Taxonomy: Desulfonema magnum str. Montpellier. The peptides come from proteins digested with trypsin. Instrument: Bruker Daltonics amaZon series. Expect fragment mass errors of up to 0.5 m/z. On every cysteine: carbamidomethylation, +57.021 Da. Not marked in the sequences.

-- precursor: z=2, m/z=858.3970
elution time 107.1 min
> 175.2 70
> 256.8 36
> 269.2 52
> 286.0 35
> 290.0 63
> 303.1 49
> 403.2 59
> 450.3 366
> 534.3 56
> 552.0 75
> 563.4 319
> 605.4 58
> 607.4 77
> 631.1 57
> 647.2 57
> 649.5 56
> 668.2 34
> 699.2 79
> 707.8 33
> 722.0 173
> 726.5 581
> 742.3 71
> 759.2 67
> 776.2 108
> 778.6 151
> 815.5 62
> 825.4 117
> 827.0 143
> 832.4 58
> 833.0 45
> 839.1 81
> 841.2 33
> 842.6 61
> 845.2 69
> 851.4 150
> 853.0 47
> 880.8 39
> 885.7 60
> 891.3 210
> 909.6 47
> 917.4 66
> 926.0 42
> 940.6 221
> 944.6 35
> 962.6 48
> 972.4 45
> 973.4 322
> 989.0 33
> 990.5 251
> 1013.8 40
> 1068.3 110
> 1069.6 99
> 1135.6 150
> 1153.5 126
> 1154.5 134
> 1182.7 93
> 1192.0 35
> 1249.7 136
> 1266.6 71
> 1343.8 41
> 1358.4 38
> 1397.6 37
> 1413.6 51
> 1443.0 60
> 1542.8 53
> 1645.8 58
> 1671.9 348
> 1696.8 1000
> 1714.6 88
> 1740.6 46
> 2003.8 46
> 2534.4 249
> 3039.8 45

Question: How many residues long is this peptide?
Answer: Number of residues: 13.

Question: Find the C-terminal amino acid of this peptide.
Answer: R = arginine.

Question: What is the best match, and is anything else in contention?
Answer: ICEMNQDVYIFQR (confidence 99%)

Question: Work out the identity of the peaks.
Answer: [(175.2, "y1"), (303.1, "y2"), (450.3, "y3"), (563.4, "y4"), (726.5, "y5"), (825.4, "y6"), (940.6, "y7"), (1182.7, "y9"), (722.0, "y11++"), (403.2, "b3"), (534.3, "b4"), (776.2, "b6"), (891.3, "b7"), (990.5, "b8"), (1153.5, "b9"), (1266.6, "b10"), (1413.6, "b11"), (759.2, "b6-NH3"), (972.4, "b8-H2O"), (973.4, "b8-NH3"), (1135.6, "b9-H2O"), (1249.7, "b10-NH3"), (962.6, "a8")]

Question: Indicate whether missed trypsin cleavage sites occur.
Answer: The peptide contains none.